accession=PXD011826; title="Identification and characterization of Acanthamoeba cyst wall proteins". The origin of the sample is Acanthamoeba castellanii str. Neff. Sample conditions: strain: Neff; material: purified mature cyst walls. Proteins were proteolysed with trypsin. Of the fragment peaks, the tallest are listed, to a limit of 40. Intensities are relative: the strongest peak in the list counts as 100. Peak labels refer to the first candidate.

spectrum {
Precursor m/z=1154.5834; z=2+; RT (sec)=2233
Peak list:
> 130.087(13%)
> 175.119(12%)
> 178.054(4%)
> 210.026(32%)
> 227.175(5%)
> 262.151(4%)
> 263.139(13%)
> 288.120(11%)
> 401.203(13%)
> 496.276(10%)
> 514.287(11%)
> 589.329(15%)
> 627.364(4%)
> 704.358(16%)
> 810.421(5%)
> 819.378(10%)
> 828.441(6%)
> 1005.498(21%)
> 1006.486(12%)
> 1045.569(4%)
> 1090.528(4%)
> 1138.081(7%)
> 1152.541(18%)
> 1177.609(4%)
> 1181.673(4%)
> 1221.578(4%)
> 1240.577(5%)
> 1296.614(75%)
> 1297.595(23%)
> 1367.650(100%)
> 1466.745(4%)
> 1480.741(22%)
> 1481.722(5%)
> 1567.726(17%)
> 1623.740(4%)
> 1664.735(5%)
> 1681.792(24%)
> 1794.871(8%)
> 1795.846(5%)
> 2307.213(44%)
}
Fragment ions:
175.119  y1
589.329  y5
704.358  y6
819.378  y7
1005.498  y9
1152.541  y10
1296.614  y12
1367.650  y13
1480.741  y14
1681.792  y16
1794.871  y17
227.175  b2
514.287  b5
627.364  b6
828.441  b8
1221.578  y11-H2O
496.276  b5-H2O
810.421  b8-H2O
288.120  internal SAE
401.203  internal LSAE
Proposed sequence: LLSAELNSLAGSFSVDDAELTR, probability 0.99
Mods: none; Calculated mass: 2307.1594 Da; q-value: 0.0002; Taxon: Acanthamoeba castellanii